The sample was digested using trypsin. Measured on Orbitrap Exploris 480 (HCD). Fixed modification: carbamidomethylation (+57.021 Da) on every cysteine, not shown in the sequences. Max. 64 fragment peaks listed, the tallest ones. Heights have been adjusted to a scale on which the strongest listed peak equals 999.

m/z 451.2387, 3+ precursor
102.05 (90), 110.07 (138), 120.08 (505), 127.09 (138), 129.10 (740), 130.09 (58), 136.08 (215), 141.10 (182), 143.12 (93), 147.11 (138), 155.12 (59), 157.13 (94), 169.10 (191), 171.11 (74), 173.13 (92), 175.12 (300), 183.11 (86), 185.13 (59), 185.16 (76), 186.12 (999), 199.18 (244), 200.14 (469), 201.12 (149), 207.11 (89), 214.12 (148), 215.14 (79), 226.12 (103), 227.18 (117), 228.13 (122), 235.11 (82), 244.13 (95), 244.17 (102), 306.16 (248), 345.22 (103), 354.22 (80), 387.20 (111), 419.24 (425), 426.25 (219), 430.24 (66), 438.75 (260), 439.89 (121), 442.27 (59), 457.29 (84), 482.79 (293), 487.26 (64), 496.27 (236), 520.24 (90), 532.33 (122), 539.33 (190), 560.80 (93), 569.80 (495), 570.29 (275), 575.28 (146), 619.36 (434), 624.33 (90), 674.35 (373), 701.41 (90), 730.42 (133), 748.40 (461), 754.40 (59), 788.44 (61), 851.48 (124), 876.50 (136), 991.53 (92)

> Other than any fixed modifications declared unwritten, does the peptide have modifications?
None.

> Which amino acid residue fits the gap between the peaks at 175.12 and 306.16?
The peaks are 131.04 apart, matching methionine (M) with residue mass 131.04.

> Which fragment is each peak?
m/z 175.12: y1+ +R
m/z 306.16: y2+ +M
m/z 419.24: y3+ +L
m/z 532.33: y4+ +L
m/z 619.36: y5+ +S
m/z 748.40: y6+ +E
m/z 876.50: y7+ +K
m/z 438.75: y7++
m/z 991.53: y8+ +D
m/z 496.27: y8++
m/z 569.80: y9++ +F
m/z 214.12: b2+ +NV
m/z 430.24: y7-NH3++
m/z 487.26: y8-H2O++
m/z 560.80: y9-H2O++
m/z 186.12: a2+
m/z 173.13: SL-CO internal
m/z 183.11: SL-H2O internal
m/z 199.18: LL-CO internal
m/z 201.12: SL internal
m/z 227.18: LL internal
m/z 244.13: DK internal
m/z 520.24: FDKE internal
m/z 102.05: immonium E
m/z 120.08: immonium F

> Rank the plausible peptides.
NVFDKESLLMR - 99%

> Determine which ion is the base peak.
The peak at m/z 186.12 is assigned to a2+, which represents the first 2 residues (NV), charge 1+, minus CO.

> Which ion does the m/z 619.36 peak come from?
The signal at m/z 619.36 corresponds to y5+, namely the last 5 residues (SLLMR), charge 1+.

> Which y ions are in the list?
y1, y2, y3, y4, y5, y6, y7, y8 and y9.